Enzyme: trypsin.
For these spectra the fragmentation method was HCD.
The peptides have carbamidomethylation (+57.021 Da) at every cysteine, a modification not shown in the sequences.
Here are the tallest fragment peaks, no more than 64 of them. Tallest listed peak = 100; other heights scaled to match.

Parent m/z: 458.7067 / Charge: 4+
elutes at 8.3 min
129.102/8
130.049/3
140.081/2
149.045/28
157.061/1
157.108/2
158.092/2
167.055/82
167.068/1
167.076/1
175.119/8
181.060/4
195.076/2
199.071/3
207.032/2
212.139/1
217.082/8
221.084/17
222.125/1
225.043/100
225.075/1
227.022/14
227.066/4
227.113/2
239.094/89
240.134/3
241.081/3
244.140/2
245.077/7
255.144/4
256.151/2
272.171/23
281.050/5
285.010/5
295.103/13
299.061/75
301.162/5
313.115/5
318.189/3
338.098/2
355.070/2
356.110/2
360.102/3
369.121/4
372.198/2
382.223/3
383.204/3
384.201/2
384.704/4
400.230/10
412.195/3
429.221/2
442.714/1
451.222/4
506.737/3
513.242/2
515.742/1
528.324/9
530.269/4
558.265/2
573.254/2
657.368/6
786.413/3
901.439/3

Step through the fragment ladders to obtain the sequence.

The uncharged mass of the precursor at m/z 458.7067 (4+) is 1830.798 Da.

The y-ion series, read from the C-terminus, with a start of 19.018 (water plus a proton):
y1 175.119: +156.101 = R
y2 272.171: +97.052 = P
y3 400.230: +128.059 = Q
y4 528.324: +128.094 = K
y5 657.368: +129.044 = E
y6 786.413: +129.045 = E
y7 901.439: +115.026 = D
Subtract the last y ion from the whole peptide (MH+): 930.37 = a gap that this step does not resolve

b series, read from the N-terminus, starting from a proton (1.007):
b ion 301.162: +300.155 = a gap that this step does not resolve
b ion 429.221: +128.059 = Q
b ion 558.265: +129.044 = E

The complement of y 901.439 lies 373.11 from b 558.265: a gap that this step does not resolve

Putting the steps together: {300.155}QE{373.11}DEEKQPR. This is not a full sequence.

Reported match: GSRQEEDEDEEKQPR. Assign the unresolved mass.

300.155: GSR, 300.155 by calculation
373.11: EDE, 373.112 by calculation
Peptide mass: 1830.798 Da (calculated).

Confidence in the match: secure
Annotated peaks: 272.171: y2, 400.230: y3, 528.324: y4, 175.119: y1, 657.368: y5, 301.162: b3, 530.269: a5, 255.144: y2-NH3, 384.704: y6-H2O^2+, 451.222: y7^2+, 901.439: y7, 786.413: y6, 383.204: y3-NH3, 412.195: b4-NH3, 382.223: y3-H2O, 506.737: y8-H2O^2+, 558.265: b5, 429.221: b4, 573.254: y9^2+, 158.092: y1-NH3, 157.108: y1-H2O, 256.151: y4-NH3^2+, 442.714: y7-NH3^2+, 515.742: y8^2+